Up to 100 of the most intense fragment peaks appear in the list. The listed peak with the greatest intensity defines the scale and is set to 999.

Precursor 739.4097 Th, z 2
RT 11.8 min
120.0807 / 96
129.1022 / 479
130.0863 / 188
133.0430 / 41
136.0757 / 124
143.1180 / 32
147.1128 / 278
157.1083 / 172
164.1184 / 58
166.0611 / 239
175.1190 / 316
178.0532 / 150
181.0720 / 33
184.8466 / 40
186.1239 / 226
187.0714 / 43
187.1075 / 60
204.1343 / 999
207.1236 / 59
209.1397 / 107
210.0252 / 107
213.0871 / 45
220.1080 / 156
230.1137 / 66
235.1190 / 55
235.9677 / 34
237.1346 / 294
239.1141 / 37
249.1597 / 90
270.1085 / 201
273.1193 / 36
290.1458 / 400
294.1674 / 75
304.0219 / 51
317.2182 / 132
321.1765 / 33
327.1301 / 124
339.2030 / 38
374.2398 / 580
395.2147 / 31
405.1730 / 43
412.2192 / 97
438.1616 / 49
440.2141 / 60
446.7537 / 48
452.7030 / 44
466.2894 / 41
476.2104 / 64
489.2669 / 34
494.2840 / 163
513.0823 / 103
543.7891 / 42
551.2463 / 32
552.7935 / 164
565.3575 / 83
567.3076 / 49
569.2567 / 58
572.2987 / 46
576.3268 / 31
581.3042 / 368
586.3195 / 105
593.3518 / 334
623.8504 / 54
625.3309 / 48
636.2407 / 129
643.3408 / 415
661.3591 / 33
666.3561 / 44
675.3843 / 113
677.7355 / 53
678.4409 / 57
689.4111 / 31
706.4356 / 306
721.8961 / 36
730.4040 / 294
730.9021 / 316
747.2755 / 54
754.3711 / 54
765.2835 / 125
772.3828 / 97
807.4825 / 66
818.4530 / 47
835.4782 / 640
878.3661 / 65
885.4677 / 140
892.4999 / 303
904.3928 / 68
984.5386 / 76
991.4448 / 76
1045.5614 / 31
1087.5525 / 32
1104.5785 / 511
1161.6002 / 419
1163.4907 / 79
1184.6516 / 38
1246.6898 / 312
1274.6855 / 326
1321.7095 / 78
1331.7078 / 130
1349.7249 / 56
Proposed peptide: RHTVVLEGPDGIGK (0.99)
Modified residues: none; Calculated mass: 1476.8049 Da; Precursor mass error: -0.0 ppm; Explained intensity: 70%; Source protein: NACHT, LRR and PYD domains-containing protein 9 (NLRP9, Q7RTR0); Taxon: Homo sapiens
Marked peaks: [(129.1022, "y1-18"), (130.0863, "y1-17"), (147.1128, "y1"), (186.1239, "y2-18"), (187.0714, "int. EG"), (187.1075, "y2-17"), (204.1343, "y2"), (213.0871, "int. PD"), (239.1141, "int. HT"), (270.1085, "int. GPD"), (294.1674, "b2"), (317.2182, "y3"), (327.1301, "int. GPDG"), (374.2398, "y4"), (395.2147, "b3"), (440.2141, "int. PDGIG"), (446.7537, "b8^2"), (466.2894, "a4"), (489.2669, "y5"), (494.2840, "b4"), (543.7891, "b10-18^2"), (552.7935, "b10^2"), (565.3575, "a5"), (572.2987, "b11-18^2"), (576.3268, "b5-17"), (581.3042, "b11^2"), (586.3195, "y6"), (593.3518, "b5"), (625.3309, "y7-18"), (643.3408, "y7"), (661.3591, "y13^2"), (666.3561, "b13^2"), (678.4409, "a6"), (689.4111, "b6-17"), (706.4356, "b6"), (730.4040, "precursor-18^2"), (730.9021, "precursor-17^2"), (754.3711, "y8-18"), (772.3828, "y8"), (807.4825, "a7"), (818.4530, "b7-17"), (835.4782, "b7"), (885.4677, "y9"), (892.4999, "b8"), (984.5386, "y10"), (1087.5525, "b10-17"), (1104.5785, "b10"), (1161.6002, "b11"), (1184.6516, "y12"), (1246.6898, "a12"), (1274.6855, "b12"), (1321.7095, "y13"), (1331.7078, "b13")]

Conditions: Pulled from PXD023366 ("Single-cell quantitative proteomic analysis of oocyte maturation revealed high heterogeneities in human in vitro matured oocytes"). Source organism: Homo sapiens. Sample conditions: material: oocyte (single cell); time: metaphase II; treatment: in vitro maturation. Enzyme used for proteolysis: trypsin. Peptides were fragmented with HCD and the spectra were recorded on Q Exactive HF.